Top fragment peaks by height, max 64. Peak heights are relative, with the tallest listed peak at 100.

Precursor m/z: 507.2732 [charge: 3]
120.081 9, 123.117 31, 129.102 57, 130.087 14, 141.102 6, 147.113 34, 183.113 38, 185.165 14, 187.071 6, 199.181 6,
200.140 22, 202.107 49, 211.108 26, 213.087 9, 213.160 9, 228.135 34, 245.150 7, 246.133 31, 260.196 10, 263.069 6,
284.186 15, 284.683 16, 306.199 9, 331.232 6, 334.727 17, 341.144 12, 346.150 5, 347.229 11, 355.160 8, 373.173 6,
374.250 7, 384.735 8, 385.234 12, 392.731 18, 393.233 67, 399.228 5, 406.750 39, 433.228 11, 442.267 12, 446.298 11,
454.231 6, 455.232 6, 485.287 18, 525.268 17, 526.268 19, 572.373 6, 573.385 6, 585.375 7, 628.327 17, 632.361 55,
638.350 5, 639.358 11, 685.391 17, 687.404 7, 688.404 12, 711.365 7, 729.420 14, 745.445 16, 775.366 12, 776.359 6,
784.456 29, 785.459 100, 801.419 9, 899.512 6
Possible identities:
#1 AKELADM(ox)IGEVSIK | 99%
Mods: oxidation on M7
Elemental formula: C65H114N16O23S
Precursor error: +0.9 ppm
Share of listed intensity explained: 29%
Protein: Hyaluronan/mRNA-binding protein domain-containing protein (Esi_0378_0023, D7FZM3)
Peak labels: 147.113 is y1 | 260.196 is y2 | 347.229 is y3 | 446.298 is y4 | 632.361 is y6 | 745.445 is y7 | 200.140 is b2 | 442.267 is b4 | 628.327 is b6 | 775.366 is b7 | 129.102 is y1-H2O | 130.087 is y1-NH3 | 183.113 is b2-NH3 | 711.365 is b7-CH4SO | 373.173 is int. GEVS

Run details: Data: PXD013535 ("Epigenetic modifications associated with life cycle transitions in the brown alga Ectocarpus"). Source organism: Ectocarpus siliculosus. Sample details: strain: Ec32; material: histones from isolated nuclei; extract: acid-extracted histones, SDS-PAGE gel band, protease digest. Protein cleavage by trypsin. Run on Q Exactive HF-X, fragmented with HCD.